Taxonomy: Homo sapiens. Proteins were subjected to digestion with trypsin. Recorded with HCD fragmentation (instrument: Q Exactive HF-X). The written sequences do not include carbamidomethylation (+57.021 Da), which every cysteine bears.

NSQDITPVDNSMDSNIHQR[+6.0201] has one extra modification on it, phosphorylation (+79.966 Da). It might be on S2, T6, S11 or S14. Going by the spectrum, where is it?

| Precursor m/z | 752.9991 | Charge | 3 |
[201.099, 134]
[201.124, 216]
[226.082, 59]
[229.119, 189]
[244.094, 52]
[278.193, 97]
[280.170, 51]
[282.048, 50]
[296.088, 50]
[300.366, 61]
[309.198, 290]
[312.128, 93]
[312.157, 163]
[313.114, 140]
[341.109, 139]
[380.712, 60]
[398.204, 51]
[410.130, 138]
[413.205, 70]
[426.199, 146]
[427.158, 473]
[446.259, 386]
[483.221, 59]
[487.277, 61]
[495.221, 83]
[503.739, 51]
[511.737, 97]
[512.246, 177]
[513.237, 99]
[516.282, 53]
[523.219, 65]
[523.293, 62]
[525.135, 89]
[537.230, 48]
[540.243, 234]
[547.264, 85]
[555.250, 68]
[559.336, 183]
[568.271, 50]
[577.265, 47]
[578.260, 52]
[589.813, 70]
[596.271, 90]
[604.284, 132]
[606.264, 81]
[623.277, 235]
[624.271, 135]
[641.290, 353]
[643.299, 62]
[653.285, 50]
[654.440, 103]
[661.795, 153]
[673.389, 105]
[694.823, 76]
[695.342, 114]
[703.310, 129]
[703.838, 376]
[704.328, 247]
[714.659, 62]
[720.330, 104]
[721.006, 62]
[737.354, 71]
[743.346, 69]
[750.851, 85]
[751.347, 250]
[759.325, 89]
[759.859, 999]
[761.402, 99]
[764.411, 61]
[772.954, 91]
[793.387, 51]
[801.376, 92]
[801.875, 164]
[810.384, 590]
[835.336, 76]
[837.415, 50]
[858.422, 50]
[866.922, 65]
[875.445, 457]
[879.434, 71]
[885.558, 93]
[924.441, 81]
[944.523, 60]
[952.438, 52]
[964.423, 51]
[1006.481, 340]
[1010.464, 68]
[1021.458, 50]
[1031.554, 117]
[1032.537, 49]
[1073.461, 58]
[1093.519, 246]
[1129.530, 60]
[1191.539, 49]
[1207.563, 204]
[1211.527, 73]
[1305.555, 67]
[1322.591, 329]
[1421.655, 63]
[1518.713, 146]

S2 fits b4 at 525.135, y14^2 at 810.384 and y16^2 at 924.441; the alternative, T6, fails to. The fragment evidence, y13^2 at 759.859, y14^2 at 810.384 and y11 at 1322.591, agrees with S2 but not with S11. Placement on S2 fits y13^2 at 759.859, y14^2 at 810.384 and y7 at 875.445; placement on S14 does not. The peptide is NS[+79.9663]QDITPVDNSMDSNIHQR[+6.0201], with the modification on S2.

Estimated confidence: near certain, 99%
Assigned peaks: 759.859 y13^2, 810.384 y14^2, 427.158 b4-98, 875.445 y7, 446.259 y3, 641.290 b6-98, 1006.481 y8, 1322.591 y11, 309.198 y2, 751.347 y13-17^2, 1093.519 y9, 540.243 b5-98, 201.124 internal DI-28, 1207.563 y10, 229.119 internal DI, 559.336 y4, 801.875 y14-17^2, 312.157 internal PVD, 661.795 y11^2, 1518.713 y13, 426.199 internal PVDN, 604.284 y10^2, 673.389 y5, 720.330 parent-98^3, 312.128 b3-98, 801.376 y14-18^2, 525.135 b4, 750.851 y13-18^2, 547.264 y9^2, 924.441 y16^2, 413.205 internal TPVD, 1305.555 y11-17, 866.922 y15^2, 1421.655 y12, 380.712 y6^2, 952.438 b9-98, 244.094 internal QD, 503.739 y8^2, 280.170 y4^2, 653.285 y11-17^2, 282.048 b2, 858.422 y7-17, 837.415 b8-98